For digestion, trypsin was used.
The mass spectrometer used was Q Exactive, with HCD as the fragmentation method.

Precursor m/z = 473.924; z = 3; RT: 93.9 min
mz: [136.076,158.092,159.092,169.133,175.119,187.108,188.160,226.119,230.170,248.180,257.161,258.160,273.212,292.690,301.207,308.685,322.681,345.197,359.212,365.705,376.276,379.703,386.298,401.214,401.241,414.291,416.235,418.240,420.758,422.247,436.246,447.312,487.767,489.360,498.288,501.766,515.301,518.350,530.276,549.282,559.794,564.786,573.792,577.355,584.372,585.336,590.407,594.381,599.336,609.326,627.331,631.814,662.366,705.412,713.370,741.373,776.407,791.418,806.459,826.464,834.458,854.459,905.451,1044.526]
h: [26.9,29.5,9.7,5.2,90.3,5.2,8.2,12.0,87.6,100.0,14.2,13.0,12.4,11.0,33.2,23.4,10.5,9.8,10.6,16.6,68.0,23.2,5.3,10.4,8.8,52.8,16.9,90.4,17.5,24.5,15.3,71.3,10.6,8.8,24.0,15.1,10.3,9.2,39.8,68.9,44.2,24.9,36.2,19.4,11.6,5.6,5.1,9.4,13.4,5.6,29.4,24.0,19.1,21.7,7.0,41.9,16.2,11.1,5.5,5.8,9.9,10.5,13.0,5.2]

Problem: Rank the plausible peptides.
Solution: [TMT6plex]-ERENLMGSVR
Confidence: very strong, 99%

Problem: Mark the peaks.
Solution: y4 = 418.240, y1 = 175.119, tag ion = 230.170, y5 = 549.282, b4-NH3 = 741.373, b7++ = 530.276, b8++ = 573.792, y1-NH3 = 158.092, b3-NH3 = 627.331, b8-H2O++ = 564.786, b2-NH3 = 498.288, b4++ = 379.703, y6 = 662.366, y7 = 776.407, b5++ = 436.246, b6++ = 501.766, y2-NH3 = 257.161, b2++ = 258.160, y8 = 905.451, b1 = 359.212, b5-NH3 = 854.459, b3++ = 322.681, y4-NH3 = 401.214, y9-NH3 = 1044.526, int. SV = 187.108
Probably co-isolated: [TMT6plex]-ALYQEHAK[TMT6plex] (3+, m/z 473.28): y1 = 376.276, b2 = 414.291, y2 = 447.312, b3 = 577.355, y3 = 584.372, b4 = 705.412, b5 = 834.458